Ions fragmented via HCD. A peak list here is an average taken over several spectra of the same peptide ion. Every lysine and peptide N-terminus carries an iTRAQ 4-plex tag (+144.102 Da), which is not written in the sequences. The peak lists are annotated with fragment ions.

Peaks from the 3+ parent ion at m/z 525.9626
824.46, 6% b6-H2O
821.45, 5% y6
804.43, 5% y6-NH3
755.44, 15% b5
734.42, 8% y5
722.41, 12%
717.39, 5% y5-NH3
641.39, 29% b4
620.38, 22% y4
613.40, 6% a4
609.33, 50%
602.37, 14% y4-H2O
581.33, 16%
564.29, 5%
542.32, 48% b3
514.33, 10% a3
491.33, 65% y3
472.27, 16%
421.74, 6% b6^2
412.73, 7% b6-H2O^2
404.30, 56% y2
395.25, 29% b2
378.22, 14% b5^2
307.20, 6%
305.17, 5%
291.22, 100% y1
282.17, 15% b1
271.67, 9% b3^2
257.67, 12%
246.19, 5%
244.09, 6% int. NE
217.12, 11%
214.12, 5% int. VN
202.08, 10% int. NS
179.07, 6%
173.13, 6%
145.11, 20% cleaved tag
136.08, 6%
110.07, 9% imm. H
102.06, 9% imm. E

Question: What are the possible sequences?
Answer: HLFVNSNESLK
Est. probability: 99%